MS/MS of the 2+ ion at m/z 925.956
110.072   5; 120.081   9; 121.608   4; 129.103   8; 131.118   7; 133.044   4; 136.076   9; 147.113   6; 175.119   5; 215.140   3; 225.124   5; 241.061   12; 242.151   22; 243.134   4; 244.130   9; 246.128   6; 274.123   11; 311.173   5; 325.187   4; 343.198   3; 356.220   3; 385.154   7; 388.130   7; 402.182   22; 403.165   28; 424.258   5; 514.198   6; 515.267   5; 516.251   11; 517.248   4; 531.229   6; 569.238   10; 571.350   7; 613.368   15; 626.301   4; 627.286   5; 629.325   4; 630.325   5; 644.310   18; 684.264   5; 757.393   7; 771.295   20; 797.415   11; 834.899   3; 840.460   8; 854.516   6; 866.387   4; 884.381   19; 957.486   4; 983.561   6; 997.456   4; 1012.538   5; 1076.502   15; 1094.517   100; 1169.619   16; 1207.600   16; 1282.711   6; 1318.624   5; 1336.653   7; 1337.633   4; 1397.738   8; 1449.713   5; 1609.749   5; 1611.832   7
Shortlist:
#1 LQC[Carbamidomethyl]LEIPILSDRDC[Trioxidation]K: good
Chemical formula: C76H131N21O28S2 | Intensity explained: 64% | Bonds covered: 11 of 14 | Source protein: Serine protease 59, tandem duplicate 2 isoform X1 (prss59.2, A0AC58HF42) | Position in protein: 168-182 | Precursor neutral mass: 1849.897 Da
Assignments:
110.072   5 [?]; 120.081   9 [?]; 121.608   4 [?]; 129.103   8 [y1-H2O]; 131.118   7 [?]; 133.044   4 [immonium C(cam)]; 136.076   9 [?]; 147.113   6 [y1]; 175.119   5 [?]; 215.140   3 [internal LE-CO]; 225.124   5 [b2-NH3]; 241.061   12 [?]; 242.151   22 [b2]; 243.134   4 [internal LE]; 244.130   9 [?]; 246.128   6 [internal C[Carbamidomethyl]L-CO]; 274.123   11 [internal C[Carbamidomethyl]L]; 311.173   5 [?]; 325.187   4 [?]; 343.198   3 [?]; 356.220   3 [internal LEI]; 385.154   7 [b3-NH3]; 388.130   7 [?]; 402.182   22 [b3]; 403.165   28 [internal C[Carbamidomethyl]LE]; 424.258   5 [?]; 514.198   6 [?]; 515.267   5 [b4]; 516.251   11 [internal C[Carbamidomethyl]LEI]; 517.248   4 [?]; 531.229   6 [internal QC[Carbamidomethyl]LE]; 569.238   10 [y4]; 571.350   7 [?]; 613.368   15 [?]; 626.301   4 [b5-H2O]; 627.286   5 [b5-NH3]; 629.325   4 [?]; 630.325   5 [?]; 644.310   18 [b5]; 684.264   5 [y5]; 757.393   7 [b6]; 771.295   20 [y6]; 797.415   11 [?]; 834.899   3 [?]; 840.460   8 [?]; 854.516   6 [?]; 866.387   4 [?]; 884.381   19 [y7]; 957.486   4 [?]; 983.561   6 [?]; 997.456   4 [y8]; 1012.538   5 [?]; 1076.502   15 [y9-H2O]; 1094.517   100 [y9]; 1169.619   16 [?]; 1207.600   16 [y10]; 1282.711   6 [?]; 1318.624   5 [y11-H2O]; 1336.653   7 [y11]; 1337.633   4 [?]; 1397.738   8 [?]; 1449.713   5 [?]; 1609.749   5 [y13]; 1611.832   7 [?]

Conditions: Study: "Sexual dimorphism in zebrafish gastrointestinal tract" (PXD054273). Taxon: Danio rerio. The sample: material: gastrointestinal tract. Digestion of the proteins employed trypsin. Note that the data were acquired on Q Exactive HF with HCD fragmentation.